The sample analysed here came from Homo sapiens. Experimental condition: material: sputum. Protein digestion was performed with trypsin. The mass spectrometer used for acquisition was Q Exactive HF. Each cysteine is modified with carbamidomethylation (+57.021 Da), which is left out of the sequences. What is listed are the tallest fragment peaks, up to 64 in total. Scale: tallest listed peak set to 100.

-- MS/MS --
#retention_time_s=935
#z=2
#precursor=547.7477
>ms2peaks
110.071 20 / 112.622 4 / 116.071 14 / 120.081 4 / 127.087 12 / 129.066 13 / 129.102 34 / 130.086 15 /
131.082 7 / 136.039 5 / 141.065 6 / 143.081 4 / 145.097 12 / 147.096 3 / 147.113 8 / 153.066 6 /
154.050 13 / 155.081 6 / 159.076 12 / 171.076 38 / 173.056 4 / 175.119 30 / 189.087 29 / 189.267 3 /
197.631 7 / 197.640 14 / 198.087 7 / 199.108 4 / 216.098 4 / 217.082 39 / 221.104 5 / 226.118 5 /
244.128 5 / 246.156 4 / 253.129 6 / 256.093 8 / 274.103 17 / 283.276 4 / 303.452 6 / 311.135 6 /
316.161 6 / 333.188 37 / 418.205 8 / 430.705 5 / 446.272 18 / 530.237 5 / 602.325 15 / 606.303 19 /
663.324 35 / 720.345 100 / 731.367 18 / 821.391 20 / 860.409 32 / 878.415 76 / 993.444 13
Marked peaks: 175.119 -> y1, 246.156 -> y2, 333.188 -> y3, 446.272 -> y4, 606.303 -> y5, 663.324 -> y6, 720.345 -> y7, 821.391 -> y8, 878.415 -> y9, 993.444 -> y10, 217.082 -> b2, 274.103 -> b3, 316.161 -> y3-NH3, 860.409 -> y9-H2O, 430.705 -> y9-H2O^2, 256.093 -> b3-H2O, 189.087 -> a2, 131.082 -> internal GT-CO, 141.065 -> internal GT-H2O, 159.076 -> internal GT, 173.056 -> internal DG, 198.087 -> internal GTG-H2O, 216.098 -> internal GTG
Rank 1: TDGTGGCISAR
Certainty: 99%
Not ruled out: none
Modified residues: only the fixed ones
Chemical formula: C41H71N15O18S
From protein: Mucin-5AC (MUC5AC, P98088)
Residues: 1294-1304
Taxon: Homo sapiens
Observed mass: 1093.481 Da
Cleavage: one end was not made by the enzyme